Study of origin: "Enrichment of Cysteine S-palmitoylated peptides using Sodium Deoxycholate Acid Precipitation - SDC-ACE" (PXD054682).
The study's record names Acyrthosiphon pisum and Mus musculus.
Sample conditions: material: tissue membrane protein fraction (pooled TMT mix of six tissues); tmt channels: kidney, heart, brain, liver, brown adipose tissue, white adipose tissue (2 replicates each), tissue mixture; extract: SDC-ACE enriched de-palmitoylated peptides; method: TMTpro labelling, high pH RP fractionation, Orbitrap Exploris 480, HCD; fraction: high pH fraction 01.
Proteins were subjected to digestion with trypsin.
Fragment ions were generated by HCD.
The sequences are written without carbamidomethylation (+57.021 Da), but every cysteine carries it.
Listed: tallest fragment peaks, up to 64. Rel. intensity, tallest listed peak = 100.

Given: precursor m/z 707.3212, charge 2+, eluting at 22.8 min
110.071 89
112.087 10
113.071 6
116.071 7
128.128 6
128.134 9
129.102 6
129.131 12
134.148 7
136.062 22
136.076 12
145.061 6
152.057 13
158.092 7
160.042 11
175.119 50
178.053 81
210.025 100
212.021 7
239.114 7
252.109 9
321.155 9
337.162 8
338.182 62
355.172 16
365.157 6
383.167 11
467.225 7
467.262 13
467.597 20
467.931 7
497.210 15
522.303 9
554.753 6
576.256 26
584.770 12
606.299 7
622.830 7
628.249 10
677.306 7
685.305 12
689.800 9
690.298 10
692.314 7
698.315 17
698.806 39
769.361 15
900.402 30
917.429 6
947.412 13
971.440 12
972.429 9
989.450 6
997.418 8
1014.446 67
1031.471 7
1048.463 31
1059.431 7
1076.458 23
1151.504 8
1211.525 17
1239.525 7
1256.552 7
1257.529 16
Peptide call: SGTHNMYREYR
Confidence: 0.99
Elemental formula: C59H88N20O19S
Error: +1.6 ppm
Explained intensity: 59%
Bonds covered: 8 of 10
Measured neutral mass: 1412.628 Da
Residues the ladder does not order: S1-G2, Y7-R8
Ion assignments: 110.071: imm H, 112.087: imm R-NH3, 136.076: imm Y, 145.061: b2, 158.092: y1-NH3, 175.119: y1, 239.114: internal-TH, 252.109: internal-HN, 321.155: y2-NH3, 338.182: y2, 355.172: a4, 365.157: b4-H2O, 383.167: b4, 467.225: y3, 497.210: b5, 576.256: y8-NH3 2+, 584.770: y8 2+, 606.299: y4-NH3, 628.249: b6, 698.315: prec-H2O 2+, 698.806: prec-NH3 2+, 769.361: y5-NH3, 900.402: y6-NH3, 917.429: y6, 947.412: b8, 1014.446: y7-NH3, 1031.471: y7, 1048.463: a9, 1059.431: b9-NH3, 1076.458: b9, 1151.504: y8-NH3, 1211.525: a10, 1239.525: b10